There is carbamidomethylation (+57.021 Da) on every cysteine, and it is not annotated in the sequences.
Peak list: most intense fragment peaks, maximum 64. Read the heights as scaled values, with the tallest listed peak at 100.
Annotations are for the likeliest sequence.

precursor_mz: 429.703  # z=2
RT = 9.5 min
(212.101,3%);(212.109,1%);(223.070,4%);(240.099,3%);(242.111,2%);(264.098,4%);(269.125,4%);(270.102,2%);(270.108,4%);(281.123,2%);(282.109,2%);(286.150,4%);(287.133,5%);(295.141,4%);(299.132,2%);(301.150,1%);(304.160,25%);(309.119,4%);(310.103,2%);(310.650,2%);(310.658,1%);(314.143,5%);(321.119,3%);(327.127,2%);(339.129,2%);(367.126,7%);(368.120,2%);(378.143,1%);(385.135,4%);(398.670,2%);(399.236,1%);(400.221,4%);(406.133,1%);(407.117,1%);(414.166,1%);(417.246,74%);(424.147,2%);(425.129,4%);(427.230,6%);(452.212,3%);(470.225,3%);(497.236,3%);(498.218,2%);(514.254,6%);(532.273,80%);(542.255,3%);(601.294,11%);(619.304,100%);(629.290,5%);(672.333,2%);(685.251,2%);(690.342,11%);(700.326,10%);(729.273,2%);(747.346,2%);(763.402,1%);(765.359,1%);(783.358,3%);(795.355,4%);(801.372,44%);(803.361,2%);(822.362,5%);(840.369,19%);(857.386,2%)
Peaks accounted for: y2 = 304.160, y3 = 417.246, y4 = 532.273, y5 = 619.304, y6 = 690.342, y7 = 801.372, b3 = 240.099, b4 = 327.127, y2-H2O = 286.150, y2-NH3 = 287.133, y3-H2O = 399.236, y3-NH3 = 400.221, y5-H2O = 601.294, y5-H2O 2+ = 301.150, y6-H2O = 672.333, y7-H2O = 783.358, b3-NH3 = 223.070, b4-H2O = 309.119, b4-NH3 = 310.103, b5-H2O = 424.147, b5-NH3 = 425.129, a3 = 212.101, int(Q[Ammonia-loss]AS) = 270.108, int(Q[Ammonia-loss]ASD) = 385.135
Peptide call: GQ[Ammonia-loss]ASDIER
Estimated probability: 75%
Measured neutral mass: 857.391 Da

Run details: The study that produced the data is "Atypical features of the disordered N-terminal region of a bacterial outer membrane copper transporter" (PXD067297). Origin (species): Caulobacter vibrioides NA1000. Conditions of this sample: strain: NA1000; medium: PYE. Proteolysis was carried out with trypsin. Data were collected on timsTOF Pro.